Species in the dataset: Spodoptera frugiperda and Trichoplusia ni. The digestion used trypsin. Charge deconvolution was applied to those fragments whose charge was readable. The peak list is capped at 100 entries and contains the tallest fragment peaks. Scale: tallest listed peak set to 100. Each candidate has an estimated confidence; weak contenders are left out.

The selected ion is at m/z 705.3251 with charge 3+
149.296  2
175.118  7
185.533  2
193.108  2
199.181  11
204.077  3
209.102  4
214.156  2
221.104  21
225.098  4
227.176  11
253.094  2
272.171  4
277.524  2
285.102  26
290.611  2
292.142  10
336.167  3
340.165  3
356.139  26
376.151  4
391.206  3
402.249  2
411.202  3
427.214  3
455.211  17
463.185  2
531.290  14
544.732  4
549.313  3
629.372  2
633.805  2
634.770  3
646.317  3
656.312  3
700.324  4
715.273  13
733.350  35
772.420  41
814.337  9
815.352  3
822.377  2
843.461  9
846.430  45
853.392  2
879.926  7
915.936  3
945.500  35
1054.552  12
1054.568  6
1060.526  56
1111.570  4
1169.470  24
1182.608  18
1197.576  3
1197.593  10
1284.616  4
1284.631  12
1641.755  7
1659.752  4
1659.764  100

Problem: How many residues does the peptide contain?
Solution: Its length is 18 residues.

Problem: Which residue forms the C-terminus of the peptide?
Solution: R, that is, arginine.

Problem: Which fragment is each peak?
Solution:
| m/z | ion |
|---|---|
| 175.118 | y1+ |
| 402.249 | y3+ |
| 531.290 | y4+ |
| 646.317 | y5+ |
| 733.350 | y6+ |
| 846.430 | y7+ |
| 945.500 | y8+ |
| 1060.526 | y9+ |
| 1197.593 | y10+ |
| 1284.616 | y11+ |
| 700.324 | y12++ |
| 1659.764 | y14+ |
| 879.926 | y15++ |
| 656.312 | y17+++ |
| 285.102 | b2+ |
| 356.139 | b3+ |
| 455.211 | b4+ |
| 1169.470 | b10+ |
| 634.770 | b11++ |
| 633.805 | y11-H2O++ |
| 1641.755 | y14-H2O+ |
| 221.104 | b2-CH4SO+ |
| 292.142 | b3-CH4SO+ |
| 427.214 | a4+ |
| 209.102 | int(HA) |
| 225.098 | int(SH) |
| 253.094 | int(HD) |
| 376.151 | int(PYD) |
| 463.185 | int(PYDS) |
| 715.273 | int(PYDSHD) |

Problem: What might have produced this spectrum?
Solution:
  M[+15.9949]HAVPYDSHDVLSDENLR, probability 99%